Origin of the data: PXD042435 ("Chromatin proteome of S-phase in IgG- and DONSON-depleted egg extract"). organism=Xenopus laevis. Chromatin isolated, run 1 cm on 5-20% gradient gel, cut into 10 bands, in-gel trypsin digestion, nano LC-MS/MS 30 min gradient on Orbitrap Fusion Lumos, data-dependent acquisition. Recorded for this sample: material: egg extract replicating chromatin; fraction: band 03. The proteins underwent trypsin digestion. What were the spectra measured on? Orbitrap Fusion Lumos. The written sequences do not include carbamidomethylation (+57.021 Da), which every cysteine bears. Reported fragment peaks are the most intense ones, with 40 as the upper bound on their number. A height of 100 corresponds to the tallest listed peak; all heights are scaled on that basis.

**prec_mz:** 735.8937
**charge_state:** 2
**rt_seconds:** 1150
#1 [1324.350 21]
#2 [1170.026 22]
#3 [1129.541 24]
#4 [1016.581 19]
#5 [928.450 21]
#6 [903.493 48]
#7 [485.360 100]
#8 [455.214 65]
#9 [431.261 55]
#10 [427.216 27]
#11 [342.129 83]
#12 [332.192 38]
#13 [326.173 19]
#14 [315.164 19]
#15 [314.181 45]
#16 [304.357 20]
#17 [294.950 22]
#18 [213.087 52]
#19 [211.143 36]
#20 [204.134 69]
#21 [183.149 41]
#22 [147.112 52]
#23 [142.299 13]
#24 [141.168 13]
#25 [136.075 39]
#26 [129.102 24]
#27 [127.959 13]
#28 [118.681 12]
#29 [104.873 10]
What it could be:
#1 LPDEISGQTVVQGK (99%)
Mods: none; Intensity explained: 68%; Bonds covered: 8 of 13; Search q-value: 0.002; Measured neutral mass: 1469.773 Da; Order taken from the database: L1-P2, S6-V10
Interpreted peaks: 147.112: y1 +K; 204.134: y2 +G; 332.192: y3 +Q; 431.261: y4 +V; 903.493: y9; 1016.581: y10 +I; 211.143: b2 +LP; 326.173: b3 +D; 455.214: b4 +E; 129.102: y1-H2O; 314.181: y3-H2O; 315.164: y3-NH3; 183.149: a2; 427.216: a4; 213.087: PD internal; 342.129: PDE internal